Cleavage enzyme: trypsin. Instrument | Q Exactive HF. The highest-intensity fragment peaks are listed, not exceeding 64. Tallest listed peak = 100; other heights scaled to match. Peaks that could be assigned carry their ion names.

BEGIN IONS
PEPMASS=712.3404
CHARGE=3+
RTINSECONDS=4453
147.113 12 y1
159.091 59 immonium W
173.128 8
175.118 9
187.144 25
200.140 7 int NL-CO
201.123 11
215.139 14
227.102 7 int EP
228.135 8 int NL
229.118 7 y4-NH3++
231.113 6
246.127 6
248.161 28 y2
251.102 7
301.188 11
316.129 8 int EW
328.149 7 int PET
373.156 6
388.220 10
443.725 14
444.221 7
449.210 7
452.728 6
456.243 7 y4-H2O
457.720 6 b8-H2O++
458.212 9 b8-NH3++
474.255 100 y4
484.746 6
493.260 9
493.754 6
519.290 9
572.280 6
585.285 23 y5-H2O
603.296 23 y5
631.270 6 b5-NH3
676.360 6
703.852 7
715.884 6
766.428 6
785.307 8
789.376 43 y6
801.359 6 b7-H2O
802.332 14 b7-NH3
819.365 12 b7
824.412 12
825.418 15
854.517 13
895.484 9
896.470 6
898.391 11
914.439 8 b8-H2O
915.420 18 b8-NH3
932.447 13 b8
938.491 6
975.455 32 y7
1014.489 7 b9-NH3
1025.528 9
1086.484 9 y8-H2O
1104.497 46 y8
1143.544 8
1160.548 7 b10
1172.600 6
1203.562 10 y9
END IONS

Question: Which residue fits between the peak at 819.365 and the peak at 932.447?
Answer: The residue mass of leucine or isoleucine (L/I) is 113.084, which matches the gap of 113.082.

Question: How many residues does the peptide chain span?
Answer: Length: 17 residues.

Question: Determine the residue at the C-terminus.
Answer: Lysine [K].

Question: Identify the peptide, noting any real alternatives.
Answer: QFDKEGNLVEWWEPETK
How sure: firm, 99%

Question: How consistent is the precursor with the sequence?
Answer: The calculated value is m/z 712.3409, and the resulting error is -0.6 ppm.

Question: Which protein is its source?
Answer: Membrane metallo-endopeptidase-like 1 (A0A7M7H6E2), residues 594 to 610.

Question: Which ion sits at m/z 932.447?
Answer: The ion at m/z 932.447 is b8, corresponding to the first 8 residues (QFDKEGNL), charge 1+.